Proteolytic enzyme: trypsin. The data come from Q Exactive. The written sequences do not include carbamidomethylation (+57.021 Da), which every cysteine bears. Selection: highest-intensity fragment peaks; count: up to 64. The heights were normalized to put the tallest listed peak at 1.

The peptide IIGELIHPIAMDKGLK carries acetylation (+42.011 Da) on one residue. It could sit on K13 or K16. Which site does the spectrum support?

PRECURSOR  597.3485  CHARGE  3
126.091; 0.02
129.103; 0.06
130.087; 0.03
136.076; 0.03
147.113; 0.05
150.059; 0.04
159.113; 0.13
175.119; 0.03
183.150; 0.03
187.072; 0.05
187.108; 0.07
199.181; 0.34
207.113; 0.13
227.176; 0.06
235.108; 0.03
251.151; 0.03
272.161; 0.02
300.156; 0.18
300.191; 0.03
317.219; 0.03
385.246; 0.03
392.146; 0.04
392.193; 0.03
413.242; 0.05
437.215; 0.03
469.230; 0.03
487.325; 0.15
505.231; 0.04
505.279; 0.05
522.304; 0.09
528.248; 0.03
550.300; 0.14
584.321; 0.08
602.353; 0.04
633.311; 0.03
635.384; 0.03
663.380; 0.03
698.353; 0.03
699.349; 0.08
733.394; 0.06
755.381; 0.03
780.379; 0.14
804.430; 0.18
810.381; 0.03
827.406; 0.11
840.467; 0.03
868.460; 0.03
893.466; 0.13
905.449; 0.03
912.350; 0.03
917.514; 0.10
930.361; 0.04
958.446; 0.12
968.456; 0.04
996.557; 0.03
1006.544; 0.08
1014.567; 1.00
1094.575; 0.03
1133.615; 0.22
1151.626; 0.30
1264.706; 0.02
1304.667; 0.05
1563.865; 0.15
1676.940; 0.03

site: K13 | peptide: IIGELIHPIAMDK(ac)GLK. A modification at K13 accounts for y1+ at 147.113, y3++ at 159.113 and y3+ at 317.219, whereas one at K16 does not.

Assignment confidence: 0.90
Fragment assignments: 1014.567 y9+, 199.181 a2+, 1151.626 y10+, 1133.615 y10-H2O+, 300.156 internal IGE, 804.430 y7+, 487.325 y4+, 1563.865 y14+, 159.113 y3++, 917.514 y8+, 129.103 y1-H2O+, 733.394 y6+, 227.176 b2+, 413.242 b4+, 187.072 internal GE, 147.113 y1+, 602.353 y5+, 1676.940 y15+, 317.219 y3+, 130.087 y1-NH3+, 385.246 a4+, 528.248 internal PIAMD, 996.557 y9-H2O+, 698.353 internal PIAMDK(ac), 251.151 internal IH, 300.191 y3-NH3+, 126.091 Imm-K(ac)-NH3, 1264.706 y11+